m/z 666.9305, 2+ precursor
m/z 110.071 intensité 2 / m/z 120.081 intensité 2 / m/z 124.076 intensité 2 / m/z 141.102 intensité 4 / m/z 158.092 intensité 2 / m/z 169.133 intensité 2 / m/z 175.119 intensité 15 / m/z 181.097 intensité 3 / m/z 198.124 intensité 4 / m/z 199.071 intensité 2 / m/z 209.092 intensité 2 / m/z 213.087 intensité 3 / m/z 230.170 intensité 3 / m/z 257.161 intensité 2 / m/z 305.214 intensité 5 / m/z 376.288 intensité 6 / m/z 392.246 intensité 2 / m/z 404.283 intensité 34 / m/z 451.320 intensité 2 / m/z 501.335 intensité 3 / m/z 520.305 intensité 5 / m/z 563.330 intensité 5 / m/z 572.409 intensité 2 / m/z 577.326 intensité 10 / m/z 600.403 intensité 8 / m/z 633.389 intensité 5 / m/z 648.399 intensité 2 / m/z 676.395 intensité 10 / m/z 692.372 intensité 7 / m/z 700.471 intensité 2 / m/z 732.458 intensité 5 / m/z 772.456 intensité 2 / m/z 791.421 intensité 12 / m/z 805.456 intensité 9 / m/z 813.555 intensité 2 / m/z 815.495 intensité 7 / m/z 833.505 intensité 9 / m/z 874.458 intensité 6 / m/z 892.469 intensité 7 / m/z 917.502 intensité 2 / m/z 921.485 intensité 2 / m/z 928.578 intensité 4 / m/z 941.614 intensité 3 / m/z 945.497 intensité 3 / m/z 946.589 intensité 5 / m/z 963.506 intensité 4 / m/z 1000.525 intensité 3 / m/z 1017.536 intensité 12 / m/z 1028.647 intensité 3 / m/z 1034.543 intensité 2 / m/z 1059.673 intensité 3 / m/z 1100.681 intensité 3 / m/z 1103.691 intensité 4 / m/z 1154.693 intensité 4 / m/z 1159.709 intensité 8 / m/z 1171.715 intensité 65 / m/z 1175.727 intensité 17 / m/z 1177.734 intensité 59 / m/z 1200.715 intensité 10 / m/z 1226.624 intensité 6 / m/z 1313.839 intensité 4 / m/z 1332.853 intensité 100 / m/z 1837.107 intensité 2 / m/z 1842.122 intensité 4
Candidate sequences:
1. [TMTpro]-SQLVTLLVR (probable, 90%)
Chemical formula: C54[13C]7H110N14[15N]2O16 | Theoretical neutral mass: 1331.8461 Da | Mass error: +0.2 ppm | Bonds covered: 8 of 8 | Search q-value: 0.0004 | Protein: Chloride channel protein (Clcn6, A6IU39) | Neutral mass: 1331.846 Da | Stretches of unproven order: none
Assignments: 158.092 is y1-NH3; 175.119 is y1; 257.161 is y2-NH3; 305.214 is intact tag; 392.246 is b1; 520.305 is b2; 633.389 is b3; 700.471 is y6; 732.458 is b4; 813.555 is y7; 815.495 is b5-H2O; 833.505 is b5; 928.578 is b6-H2O; 941.614 is y8; 946.589 is b6; 1059.673 is b7; 1332.853 is parent

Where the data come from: The sample analysed here came from Rattus norvegicus. Digest: trypsin. MS instrument: Q Exactive HF.